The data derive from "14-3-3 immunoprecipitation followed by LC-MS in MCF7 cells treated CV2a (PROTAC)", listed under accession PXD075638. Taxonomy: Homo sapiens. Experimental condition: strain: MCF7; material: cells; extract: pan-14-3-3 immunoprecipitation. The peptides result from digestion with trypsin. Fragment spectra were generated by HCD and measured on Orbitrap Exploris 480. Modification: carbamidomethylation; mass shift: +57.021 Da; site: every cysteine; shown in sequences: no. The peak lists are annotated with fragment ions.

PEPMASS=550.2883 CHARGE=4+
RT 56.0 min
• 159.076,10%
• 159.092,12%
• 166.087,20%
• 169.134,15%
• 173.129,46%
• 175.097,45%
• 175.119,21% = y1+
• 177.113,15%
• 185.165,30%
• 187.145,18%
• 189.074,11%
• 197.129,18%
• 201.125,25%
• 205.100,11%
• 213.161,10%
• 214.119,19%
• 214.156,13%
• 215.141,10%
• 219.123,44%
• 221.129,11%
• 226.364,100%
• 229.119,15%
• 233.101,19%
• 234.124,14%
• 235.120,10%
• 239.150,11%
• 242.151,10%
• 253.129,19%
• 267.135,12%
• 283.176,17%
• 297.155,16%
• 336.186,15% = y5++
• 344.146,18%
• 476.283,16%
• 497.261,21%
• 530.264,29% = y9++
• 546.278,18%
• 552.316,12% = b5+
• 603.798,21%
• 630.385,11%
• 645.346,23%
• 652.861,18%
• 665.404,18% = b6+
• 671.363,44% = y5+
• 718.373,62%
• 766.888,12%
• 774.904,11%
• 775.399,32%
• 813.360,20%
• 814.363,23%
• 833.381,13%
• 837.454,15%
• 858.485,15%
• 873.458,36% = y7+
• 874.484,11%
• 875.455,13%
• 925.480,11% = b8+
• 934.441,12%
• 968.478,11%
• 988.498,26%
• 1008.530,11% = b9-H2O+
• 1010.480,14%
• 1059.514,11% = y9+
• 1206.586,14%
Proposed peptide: TSLHLLMETLN[Deamidated]ATTPHYVR
ID confidence: 0.85
Intensity explained: 16% | From protein: Unconventional myosin-Vb (MYO5B, Q9ULV0) | Protein positions: 638-656 | Taxon: Homo sapiens | Measured neutral mass: 2197.124 Da